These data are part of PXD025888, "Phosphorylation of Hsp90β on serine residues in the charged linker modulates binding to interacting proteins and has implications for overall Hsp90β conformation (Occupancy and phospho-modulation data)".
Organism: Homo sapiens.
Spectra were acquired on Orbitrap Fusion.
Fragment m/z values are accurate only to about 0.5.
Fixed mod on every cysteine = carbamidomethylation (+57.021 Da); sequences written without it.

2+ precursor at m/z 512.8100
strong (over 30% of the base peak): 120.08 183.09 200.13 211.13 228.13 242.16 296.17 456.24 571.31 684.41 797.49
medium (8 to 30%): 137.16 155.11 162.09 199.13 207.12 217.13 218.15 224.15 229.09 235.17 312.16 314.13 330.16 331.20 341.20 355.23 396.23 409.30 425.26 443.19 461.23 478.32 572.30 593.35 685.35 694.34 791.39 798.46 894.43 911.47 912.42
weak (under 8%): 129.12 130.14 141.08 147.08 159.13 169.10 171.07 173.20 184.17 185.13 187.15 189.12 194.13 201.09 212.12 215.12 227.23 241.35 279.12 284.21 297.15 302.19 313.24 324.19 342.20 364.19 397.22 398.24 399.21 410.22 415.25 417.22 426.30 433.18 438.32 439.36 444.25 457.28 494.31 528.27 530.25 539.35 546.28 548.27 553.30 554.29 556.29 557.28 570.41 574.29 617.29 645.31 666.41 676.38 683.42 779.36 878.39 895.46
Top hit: LNILDTLSK(+8)
Match confidence: confident
Monoisotopic mass: 1023.6056 Da; Protein's organism: Homo sapiens; Neutral mass: 1023.605 Da; Stretches of unproven order: none
Explained peaks:
b2: 228.13
y6: 684.41
y5: 571.31
y2: 242.16
y4: 456.24
y7: 797.49
a2: 200.13
b2-NH3: 211.13
y6 M+1: 685.35
y8: 911.47
y7 M+1: 798.46
y3: 355.23
y1: 155.11
y1-H2O: 137.16
y8 M+1: 912.42
y5 M+1: 572.30
y2-H2O: 224.15
b3: 341.20
y5-H2O: 553.30
y4 M+1: 457.28
y6-H2O: 666.41
y4-H2O: 438.32
b3-NH3: 324.19